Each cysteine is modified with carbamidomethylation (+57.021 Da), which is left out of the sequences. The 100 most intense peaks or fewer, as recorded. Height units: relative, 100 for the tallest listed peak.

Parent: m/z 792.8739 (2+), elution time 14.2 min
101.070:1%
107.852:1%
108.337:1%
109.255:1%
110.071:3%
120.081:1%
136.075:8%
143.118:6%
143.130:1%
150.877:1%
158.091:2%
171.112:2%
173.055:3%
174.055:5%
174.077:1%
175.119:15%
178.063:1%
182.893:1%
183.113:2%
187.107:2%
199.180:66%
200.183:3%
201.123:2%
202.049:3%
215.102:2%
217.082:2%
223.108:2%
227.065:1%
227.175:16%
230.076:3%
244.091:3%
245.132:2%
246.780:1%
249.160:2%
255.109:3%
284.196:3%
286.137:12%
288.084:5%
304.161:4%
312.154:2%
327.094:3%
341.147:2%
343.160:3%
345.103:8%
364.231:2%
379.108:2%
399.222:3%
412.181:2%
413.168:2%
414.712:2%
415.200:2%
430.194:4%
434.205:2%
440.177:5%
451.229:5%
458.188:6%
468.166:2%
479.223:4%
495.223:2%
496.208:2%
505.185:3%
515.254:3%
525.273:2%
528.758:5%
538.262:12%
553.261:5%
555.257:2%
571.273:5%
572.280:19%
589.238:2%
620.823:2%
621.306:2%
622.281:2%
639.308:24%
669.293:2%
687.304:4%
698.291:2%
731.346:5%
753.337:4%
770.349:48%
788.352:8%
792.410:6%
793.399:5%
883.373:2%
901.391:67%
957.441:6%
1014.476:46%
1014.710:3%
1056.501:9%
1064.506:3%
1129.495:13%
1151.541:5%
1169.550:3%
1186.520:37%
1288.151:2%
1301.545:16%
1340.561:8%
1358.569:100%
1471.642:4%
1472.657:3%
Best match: LLGDGDLMMTSFER (near certain)
Modifications: none | Monoisotopic mass: 1583.7324 Da | Explained intensity: 73% | Cleavages seen: 13 of 13 | Residues whose order the peaks leave open: none
Matched peaks:
120.081  Imm-F
143.118  int(LG-CO)
158.091  y1-NH3
171.112  int(LG)
173.055  int(GD)
175.119  y1
199.180  a2
200.183  a2+i
227.175  b2
230.076  int(GDG)
245.132  int(LM)
284.196  b3
286.137  int(LGD)
288.084  int(DGD)
304.161  y2
343.160  int(LGDG)
345.103  int(GDGD)
399.222  b4
434.205  y3-NH3
451.229  y3
538.262  y4
553.261  b6-H2O
571.273  b6
622.281  y5-NH3
639.308  y5
770.349  y6
883.373  y7-H2O
901.391  y7
1014.476  y8
1129.495  y9
1186.520  y10
1301.545  y11
1340.561  y12-H2O
1358.569  y12
1471.642  y13
1472.657  y13+i

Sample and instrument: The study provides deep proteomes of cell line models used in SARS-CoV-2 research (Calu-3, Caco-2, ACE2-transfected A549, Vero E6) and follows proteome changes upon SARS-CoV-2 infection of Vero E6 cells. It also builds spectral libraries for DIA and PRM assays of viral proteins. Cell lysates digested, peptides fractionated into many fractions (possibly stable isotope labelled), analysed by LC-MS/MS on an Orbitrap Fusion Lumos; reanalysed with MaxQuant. Sample details: material: cells. Cleavage enzyme: trypsin. Acquisition instrument: Orbitrap Fusion Lumos.